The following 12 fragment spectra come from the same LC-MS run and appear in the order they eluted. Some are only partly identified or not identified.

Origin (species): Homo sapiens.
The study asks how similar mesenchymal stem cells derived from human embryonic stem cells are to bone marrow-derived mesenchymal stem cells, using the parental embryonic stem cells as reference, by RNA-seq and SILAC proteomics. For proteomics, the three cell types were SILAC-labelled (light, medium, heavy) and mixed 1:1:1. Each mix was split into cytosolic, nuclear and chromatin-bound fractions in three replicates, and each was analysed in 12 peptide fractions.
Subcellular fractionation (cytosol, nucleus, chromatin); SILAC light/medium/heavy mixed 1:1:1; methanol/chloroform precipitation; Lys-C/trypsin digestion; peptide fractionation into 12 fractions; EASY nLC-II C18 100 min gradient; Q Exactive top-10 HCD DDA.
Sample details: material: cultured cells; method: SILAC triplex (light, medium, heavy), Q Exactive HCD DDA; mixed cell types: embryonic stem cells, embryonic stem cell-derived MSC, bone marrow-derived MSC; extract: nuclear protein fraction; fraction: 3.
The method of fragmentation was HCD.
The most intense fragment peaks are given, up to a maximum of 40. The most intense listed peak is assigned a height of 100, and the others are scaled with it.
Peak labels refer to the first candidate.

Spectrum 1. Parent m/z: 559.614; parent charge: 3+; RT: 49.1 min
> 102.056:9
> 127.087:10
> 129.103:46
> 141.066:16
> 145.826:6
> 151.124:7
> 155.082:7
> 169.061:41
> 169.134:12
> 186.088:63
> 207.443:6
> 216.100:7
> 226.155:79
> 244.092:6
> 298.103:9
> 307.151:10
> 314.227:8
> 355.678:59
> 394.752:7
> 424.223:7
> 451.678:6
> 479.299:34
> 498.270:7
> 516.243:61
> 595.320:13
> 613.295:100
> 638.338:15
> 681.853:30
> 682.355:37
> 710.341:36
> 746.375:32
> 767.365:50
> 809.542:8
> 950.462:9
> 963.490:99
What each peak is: y4 516.243; y5 613.295; y5++ 307.151; y6 710.341; y6++ 355.678; y7 767.365; y9 963.490; y12++ 638.338; y13++ 681.853; y14++ 746.375; b2 186.088; b2-NH3 169.061; b3-NH3 298.103; b10-NH3 950.462; internal GP-CO 127.087; internal GP 155.082; internal NE-CO 216.100; internal PK 226.155; internal NE 244.092; internal PKPVG 479.299; immonium E 102.056; y13++ 13C 682.355
Peptide call: ANESSPKPVGPPPERD [almost certain]
Modifications: none; Elemental formula: C71H113N21O26; Protein's organism: Homo sapiens; Measured neutral mass: 1675.820 Da

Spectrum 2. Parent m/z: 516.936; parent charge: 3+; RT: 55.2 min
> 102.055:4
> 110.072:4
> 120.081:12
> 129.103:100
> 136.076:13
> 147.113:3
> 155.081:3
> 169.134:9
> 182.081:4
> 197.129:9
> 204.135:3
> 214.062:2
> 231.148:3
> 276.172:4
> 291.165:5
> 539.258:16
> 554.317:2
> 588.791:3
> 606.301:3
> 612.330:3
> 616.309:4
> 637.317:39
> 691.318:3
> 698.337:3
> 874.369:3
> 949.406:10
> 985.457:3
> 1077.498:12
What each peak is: y1 147.113; y2 204.135; y3 291.165; y7 691.318; y9 949.406; y10 1077.498; y10++ 539.258; y11++ 588.791; y12++ 637.317; b2 276.172; y1-H2O 129.103; internal PVKEED 698.337; immonium E 102.055; immonium F 120.081
Peptide call: FKPVKEEDDGLSGK [almost certain]
Modifications: none; Elemental formula: C68H109N17O24; Protein's organism: Homo sapiens; Measured neutral mass: 1547.786 Da

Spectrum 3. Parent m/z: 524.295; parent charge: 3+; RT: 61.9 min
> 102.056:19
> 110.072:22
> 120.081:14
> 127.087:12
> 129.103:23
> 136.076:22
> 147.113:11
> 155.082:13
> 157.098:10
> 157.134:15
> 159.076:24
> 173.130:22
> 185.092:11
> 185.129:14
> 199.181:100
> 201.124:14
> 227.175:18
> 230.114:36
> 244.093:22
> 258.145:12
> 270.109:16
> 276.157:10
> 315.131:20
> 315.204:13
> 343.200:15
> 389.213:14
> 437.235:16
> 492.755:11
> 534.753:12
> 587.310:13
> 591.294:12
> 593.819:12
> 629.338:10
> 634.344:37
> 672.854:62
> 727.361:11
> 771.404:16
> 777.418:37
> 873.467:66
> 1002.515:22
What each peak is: y1 147.113; y2 276.157; y7 873.467; y7++ 437.235; y8 1002.515; y10++ 593.819; y11++ 629.338; y12++ 672.854; b2 227.175; y1-H2O 129.103; y2-H2O 258.145; y8-H2O++ 492.755; a2 199.181; internal AI-CO 157.134; internal SA 159.076; internal IS-CO 173.130; internal AI 185.129; internal IS 201.124; internal SAA 230.114; internal ISAA 343.200; internal PDKKEE 727.361; immonium E 102.056
Peptide call: LISAAIEPDKKEEK [almost certain]
Modifications: none; Elemental formula: C69H119N17O24; Protein's organism: Homo sapiens; Measured neutral mass: 1569.863 Da

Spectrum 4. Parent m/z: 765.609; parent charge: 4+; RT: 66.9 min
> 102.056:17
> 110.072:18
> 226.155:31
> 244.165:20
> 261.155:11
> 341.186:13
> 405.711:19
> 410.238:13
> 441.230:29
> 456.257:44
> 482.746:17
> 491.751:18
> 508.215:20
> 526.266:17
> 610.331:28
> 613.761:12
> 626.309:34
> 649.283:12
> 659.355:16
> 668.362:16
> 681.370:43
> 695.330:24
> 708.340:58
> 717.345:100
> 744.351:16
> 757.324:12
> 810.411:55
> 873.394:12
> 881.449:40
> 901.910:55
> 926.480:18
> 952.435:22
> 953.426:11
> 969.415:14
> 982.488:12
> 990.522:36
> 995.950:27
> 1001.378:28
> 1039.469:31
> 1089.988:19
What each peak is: y2 261.155; y5 626.309; y9 990.522; y14++ 744.351; y16++ 873.394; y17++ 901.910; y18++ 952.435; y19++ 995.950; y20++ 1039.469; y21++ 1089.988; b4 456.257; b6 610.331; b7 681.370; b7++ 341.186; b8 810.411; b8++ 405.711; b9 881.449; b9++ 441.230; b10 982.488; b10++ 491.751; b10-H2O++ 482.746; b11-H2O++ 526.266; immonium E 102.056; immonium H 110.072
Peptide call: RVAEPGAEATSSTGEESGSEHPPAVPMHNK [highly likely]
Modifications: none; Elemental formula: C126H199N39O48S; Protein's organism: Homo sapiens; Measured neutral mass: 3058.407 Da

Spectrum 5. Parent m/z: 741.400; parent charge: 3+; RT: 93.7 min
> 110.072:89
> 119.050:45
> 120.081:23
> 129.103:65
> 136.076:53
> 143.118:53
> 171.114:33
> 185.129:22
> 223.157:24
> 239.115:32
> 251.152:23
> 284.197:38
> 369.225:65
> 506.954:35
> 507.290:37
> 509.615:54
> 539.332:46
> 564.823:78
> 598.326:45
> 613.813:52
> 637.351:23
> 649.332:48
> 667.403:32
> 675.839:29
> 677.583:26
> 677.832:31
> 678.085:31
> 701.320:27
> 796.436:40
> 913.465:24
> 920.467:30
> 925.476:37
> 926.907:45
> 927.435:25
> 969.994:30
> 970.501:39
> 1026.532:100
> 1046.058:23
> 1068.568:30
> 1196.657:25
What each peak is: y3 369.225; y5 539.332; y7 796.436; y8 925.476; y9 1026.532; y16++ 920.467; y17++ 969.994; b2 171.114; b3 284.197; b10 1068.568; b11 1196.657; a2 143.118; y17++ 13C 970.501
Peptide call: GLLVDRPSETKTEEQGIPRP [highly likely]
Modifications: none; Elemental formula: C95H160N28O33; Protein's organism: Homo sapiens; Measured neutral mass: 2221.178 Da

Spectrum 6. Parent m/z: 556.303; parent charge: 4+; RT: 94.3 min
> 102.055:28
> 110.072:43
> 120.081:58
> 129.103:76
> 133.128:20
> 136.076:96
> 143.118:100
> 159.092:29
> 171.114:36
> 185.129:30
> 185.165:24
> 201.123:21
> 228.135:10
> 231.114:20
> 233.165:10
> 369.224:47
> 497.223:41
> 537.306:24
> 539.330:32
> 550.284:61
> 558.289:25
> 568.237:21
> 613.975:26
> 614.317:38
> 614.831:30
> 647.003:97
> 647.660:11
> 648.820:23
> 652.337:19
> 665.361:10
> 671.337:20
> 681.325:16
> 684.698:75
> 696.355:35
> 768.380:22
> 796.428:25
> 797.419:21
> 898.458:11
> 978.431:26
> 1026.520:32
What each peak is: y3 369.224; y5 539.330; y7 796.428; y9 1026.520; y16+++ 613.975; y17+++ 647.003; y18+++ 684.698; b2 171.114; a2 143.118; immonium E 102.055
Peptide call: GLLVDRPSETKTEEQGIPRP [highly likely]
Modifications: none; Elemental formula: C95H160N28O33; Protein's organism: Homo sapiens; Measured neutral mass: 2221.183 Da

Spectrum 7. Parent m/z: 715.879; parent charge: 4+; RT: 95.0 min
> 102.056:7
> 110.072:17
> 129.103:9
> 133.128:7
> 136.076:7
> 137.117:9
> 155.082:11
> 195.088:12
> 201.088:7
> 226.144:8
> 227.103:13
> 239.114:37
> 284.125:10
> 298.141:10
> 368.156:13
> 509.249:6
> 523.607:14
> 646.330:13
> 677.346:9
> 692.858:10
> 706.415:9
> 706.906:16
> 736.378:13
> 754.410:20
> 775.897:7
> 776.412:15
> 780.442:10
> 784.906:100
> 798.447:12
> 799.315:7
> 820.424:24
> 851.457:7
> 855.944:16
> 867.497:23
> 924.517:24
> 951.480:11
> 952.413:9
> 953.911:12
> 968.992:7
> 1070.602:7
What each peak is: y8 798.447; y11 1070.602; y15++ 692.858; y16++ 736.378; y17++ 784.906; y17+++ 523.607; y18++ 820.424; y19++ 855.944; y21++ 968.992; y21+++ 646.330; b8 754.410; b9 867.497; b10 924.517; y2-H2O 155.082; y8-H2O 780.442; y17-H2O++ 775.897; internal AE 201.088; internal PE 227.103; internal EGP 284.125; internal PEA 298.141; immonium E 102.056
Peptide call: KASAEGPLLGPEAAPSGEGAGSKGEAVLRPG [highly likely]
Modifications: none; Elemental formula: C122H202N36O43; Protein's organism: Homo sapiens; Measured neutral mass: 2859.487 Da

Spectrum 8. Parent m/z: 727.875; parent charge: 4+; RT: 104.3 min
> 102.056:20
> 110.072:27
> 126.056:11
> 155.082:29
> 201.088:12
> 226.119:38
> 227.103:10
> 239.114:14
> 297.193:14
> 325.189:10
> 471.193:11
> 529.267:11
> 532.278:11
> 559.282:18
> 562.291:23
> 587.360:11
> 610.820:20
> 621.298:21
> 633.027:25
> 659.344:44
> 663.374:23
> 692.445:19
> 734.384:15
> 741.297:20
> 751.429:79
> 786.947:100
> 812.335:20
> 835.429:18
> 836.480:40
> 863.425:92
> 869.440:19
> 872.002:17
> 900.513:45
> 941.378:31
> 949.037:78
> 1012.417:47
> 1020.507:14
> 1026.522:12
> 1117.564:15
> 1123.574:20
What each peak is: y6 692.445; y10++ 587.360; y14++ 751.429; y15++ 786.947; y16++ 836.480; y17++ 872.002; y18++ 900.513; y19++ 949.037; y19+++ 633.027; b7 741.297; b8 812.335; b9 941.378; b9++ 471.193; b10 1012.417; internal PG 155.082; internal EA 201.088; internal APG 226.119; internal EP 227.103; internal PGAV 325.189; immonium E 102.056; immonium H 110.072
Peptide call: MAHGSQEAEAPGAVAGAAEVPREPPILPR [highly likely]
Modifications: none; Elemental formula: C125H202N38O40S; Protein's organism: Homo sapiens; Measured neutral mass: 2907.471 Da

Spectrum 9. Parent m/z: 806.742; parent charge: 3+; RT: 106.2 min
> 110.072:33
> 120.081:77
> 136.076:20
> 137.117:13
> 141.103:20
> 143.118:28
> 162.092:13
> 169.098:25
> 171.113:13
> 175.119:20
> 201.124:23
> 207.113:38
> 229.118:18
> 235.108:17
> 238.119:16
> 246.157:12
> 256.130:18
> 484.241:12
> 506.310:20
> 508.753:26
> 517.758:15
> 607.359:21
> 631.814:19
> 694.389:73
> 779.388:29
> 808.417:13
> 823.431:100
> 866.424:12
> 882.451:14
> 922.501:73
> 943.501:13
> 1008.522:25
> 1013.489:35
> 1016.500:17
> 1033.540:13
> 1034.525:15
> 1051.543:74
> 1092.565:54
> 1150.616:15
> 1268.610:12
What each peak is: y1 175.119; y2 246.157; y4 506.310; y5 607.359; y6 694.389; y7 823.431; y8 922.501; y9 1051.543; y10 1150.616; y18++ 1008.522; y20++ 1092.565; b2 235.108; b8 882.451; b9 1013.489; b12 1268.610; y9-H2O 1033.540; y9-NH3 1034.525; y9-NH3++ 517.758; a2 207.113; internal PA-CO 141.103; internal PA 169.098; internal TV 201.124; internal VE 229.118; internal SPA-H2O 238.119; internal SPA 256.130; internal PGTVE 484.241; immonium F 120.081
Peptide call: FSPAPRPEMPGTVEVESTFLAR [almost certain]
Modifications: none; Elemental formula: C108H168N28O33S; Protein's organism: Homo sapiens; Measured neutral mass: 2417.204 Da

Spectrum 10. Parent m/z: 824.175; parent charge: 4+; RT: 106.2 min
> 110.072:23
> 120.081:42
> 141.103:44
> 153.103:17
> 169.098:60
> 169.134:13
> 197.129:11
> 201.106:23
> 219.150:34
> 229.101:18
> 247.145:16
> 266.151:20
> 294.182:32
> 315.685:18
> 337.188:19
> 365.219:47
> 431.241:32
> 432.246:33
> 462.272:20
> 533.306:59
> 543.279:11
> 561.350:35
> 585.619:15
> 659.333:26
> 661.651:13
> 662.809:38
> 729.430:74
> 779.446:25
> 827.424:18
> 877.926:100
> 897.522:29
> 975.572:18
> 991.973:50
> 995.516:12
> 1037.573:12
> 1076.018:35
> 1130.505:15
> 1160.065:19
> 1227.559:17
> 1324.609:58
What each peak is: y4 432.246; y10 1130.505; y11 1227.559; y12 1324.609; y12++ 662.809; y16++ 877.926; y16+++ 585.619; y18++ 991.973; y18+++ 661.651; y20++ 1076.018; y22++ 1160.065; b2 247.145; b8 779.446; b10 975.572; y5-H2O 543.279; a2 219.150; internal PA-CO 141.103; internal PA 169.098; internal VP-CO 169.134; internal VP 197.129; internal PM-CO 201.106; internal PM 229.101; internal PAP 266.151; internal PPV 294.182; internal PAPA 337.188; internal VPAP 365.219; internal PPVH 431.241; internal PAPPV 462.272; internal PAPPVA 533.306; internal PMPPVH 659.333; immonium H 110.072; immonium F 120.081
Peptide call: FVPAPPVAPVPAPAPMPPVHPPPPMEDEPTSK [highly likely]
Modifications: none; Elemental formula: C154H233N35O41S2; Protein's organism: Homo sapiens; Measured neutral mass: 3292.671 Da

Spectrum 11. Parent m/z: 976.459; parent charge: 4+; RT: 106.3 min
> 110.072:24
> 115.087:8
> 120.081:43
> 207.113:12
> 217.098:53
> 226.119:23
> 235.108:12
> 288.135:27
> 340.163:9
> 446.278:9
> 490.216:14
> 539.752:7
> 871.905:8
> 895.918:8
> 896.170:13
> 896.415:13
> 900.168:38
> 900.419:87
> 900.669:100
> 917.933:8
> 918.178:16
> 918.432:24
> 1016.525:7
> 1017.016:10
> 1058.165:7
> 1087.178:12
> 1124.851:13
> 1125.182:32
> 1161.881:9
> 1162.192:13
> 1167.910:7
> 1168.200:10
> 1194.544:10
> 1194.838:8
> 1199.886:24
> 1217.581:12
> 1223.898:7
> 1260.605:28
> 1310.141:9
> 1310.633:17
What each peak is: y3 446.278; y16++ 1016.525; y22++ 1260.605; y23++ 1310.141; y30+++ 1124.851; y32+++ 1199.886; y33++++ 917.933; b2 235.108; b2-H2O 217.098; b3-H2O 288.135; a2 207.113; internal PQN 340.163; immonium H 110.072; immonium F 120.081; y33++++ 13C 918.178; y33++++ 13C2 918.432; y30+++ 13C 1125.182; y23++ 13C 1310.633
Peptide call: FSAPQNSESQAHVSGGGDDSSRPTVWYHETLEWLK [about even]
Measured neutral mass: 3901.807 Da

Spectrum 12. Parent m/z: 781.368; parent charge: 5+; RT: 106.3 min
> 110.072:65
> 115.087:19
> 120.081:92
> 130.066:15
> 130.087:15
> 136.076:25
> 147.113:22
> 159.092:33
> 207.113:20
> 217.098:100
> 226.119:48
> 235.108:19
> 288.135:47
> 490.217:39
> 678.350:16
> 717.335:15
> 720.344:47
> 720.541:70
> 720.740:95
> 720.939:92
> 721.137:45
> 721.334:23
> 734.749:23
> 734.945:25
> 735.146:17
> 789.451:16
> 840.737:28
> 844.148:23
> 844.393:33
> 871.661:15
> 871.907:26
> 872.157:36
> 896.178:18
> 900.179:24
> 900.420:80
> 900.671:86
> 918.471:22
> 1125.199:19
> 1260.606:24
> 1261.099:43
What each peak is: y1 147.113; y6 789.451; y22++ 1260.606; y22+++ 840.737; y32^5 720.344; b2 235.108; y1-NH3 130.087; b2-H2O 217.098; b3-H2O 288.135; a2 207.113; immonium H 110.072; immonium F 120.081; immonium Y 136.076; immonium W 159.092; y32^5 13C 720.541; y32^5 13C2 720.740; y32^5 13C3 720.939; y22++ 13C 1261.099
Peptide call: FSAPQNSESQAHVSGGGDDSSRPTVWYHETLEWLK [about even]
Measured neutral mass: 3901.804 Da